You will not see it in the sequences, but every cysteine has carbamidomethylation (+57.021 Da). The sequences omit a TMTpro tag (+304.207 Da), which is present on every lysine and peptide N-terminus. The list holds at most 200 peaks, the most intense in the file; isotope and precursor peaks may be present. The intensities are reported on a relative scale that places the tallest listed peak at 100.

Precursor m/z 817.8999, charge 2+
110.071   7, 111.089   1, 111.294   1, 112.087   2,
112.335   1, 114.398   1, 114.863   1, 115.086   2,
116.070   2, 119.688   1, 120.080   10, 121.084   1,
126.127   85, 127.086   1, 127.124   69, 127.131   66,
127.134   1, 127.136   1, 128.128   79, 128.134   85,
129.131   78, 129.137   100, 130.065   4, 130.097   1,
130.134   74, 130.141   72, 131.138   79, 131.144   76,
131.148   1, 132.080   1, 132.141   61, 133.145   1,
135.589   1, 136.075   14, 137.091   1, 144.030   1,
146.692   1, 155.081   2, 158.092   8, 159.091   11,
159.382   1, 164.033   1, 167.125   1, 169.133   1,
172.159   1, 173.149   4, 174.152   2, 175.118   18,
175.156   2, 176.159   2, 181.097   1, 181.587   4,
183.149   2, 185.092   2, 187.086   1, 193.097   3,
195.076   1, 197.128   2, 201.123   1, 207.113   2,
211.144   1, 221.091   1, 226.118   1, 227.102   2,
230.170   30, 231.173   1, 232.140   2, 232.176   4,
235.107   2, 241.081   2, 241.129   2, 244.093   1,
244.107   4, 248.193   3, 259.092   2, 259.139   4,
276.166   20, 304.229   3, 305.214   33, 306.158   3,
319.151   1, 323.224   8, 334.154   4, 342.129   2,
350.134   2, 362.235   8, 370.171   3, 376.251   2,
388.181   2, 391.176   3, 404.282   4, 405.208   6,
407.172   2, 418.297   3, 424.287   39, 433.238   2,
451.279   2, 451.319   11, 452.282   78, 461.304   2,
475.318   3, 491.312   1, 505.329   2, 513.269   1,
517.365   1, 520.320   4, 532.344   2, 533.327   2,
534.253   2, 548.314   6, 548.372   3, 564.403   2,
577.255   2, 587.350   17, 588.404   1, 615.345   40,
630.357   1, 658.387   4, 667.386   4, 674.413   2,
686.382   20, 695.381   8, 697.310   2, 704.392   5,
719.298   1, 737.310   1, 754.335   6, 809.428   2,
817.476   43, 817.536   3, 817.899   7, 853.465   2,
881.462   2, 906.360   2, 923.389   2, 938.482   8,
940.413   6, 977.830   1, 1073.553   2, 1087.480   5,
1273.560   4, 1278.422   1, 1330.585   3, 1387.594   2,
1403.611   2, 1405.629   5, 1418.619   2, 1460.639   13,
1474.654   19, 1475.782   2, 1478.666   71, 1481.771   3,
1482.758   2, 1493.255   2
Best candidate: GWFWGYEETR [confident]
Chemical formula: C72[13C]7H104N16[15N]2O20 | Mass error: +0.2 ppm | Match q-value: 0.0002 | Residues the ladder does not order: none
Matched peaks: 112.087 -> immonium R-NH3, 120.080 -> immonium F, 121.084 -> immonium F 13C, 126.127 -> tag reporter, 127.124 -> tag reporter, 127.131 -> tag reporter, 127.134 -> tag reporter, 127.136 -> tag reporter, 128.128 -> tag reporter, 128.134 -> tag reporter, 129.131 -> tag reporter, 129.137 -> tag reporter, 130.134 -> tag reporter, 130.141 -> tag reporter, 131.138 -> tag reporter, 131.144 -> tag reporter, 131.148 -> tag reporter, 132.141 -> tag reporter, 133.145 -> tag reporter, 136.075 -> immonium Y, 158.092 -> y(1)-NH3, 159.091 -> immonium W, 175.118 -> y(1), 259.139 -> y(2)-NH3, 276.166 -> y(2), 305.214 -> tag ion, 350.134 -> internal GYE, 362.235 -> b(1), 388.181 -> y(3)-NH3, 391.176 -> internal FWG, 405.208 -> y(3), 407.172 -> internal WGY, 520.320 -> a(2), 534.253 -> y(4), 548.314 -> b(2), 577.255 -> internal WFWG, 667.386 -> a(3), 695.381 -> b(3), 697.310 -> y(5), 737.310 -> y(6)-NH3, 754.335 -> y(6), 817.899 -> parent²⁺, 853.465 -> a(4), 881.462 -> b(4), 923.389 -> y(7)-NH3, 938.482 -> b(5), 940.413 -> y(7), 1087.480 -> y(8), 1273.560 -> y(9)

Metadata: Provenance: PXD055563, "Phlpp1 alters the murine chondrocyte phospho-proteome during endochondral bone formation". Sample organism: Mus musculus. Cell lysis in SDS/TEAB, S-trap trypsin digestion, TMTpro labelling, basic pH fractionation into 12 concatenated fractions; part analysed as total proteome, rest Fe-NTA phosphopeptide enriched; nanoLC C18 120 min gradient, Orbitrap Eclipse DDA. Sample conditions: material: chondrocytes; extract: total protein (unenriched); fraction: 01. Cleaved with trypsin.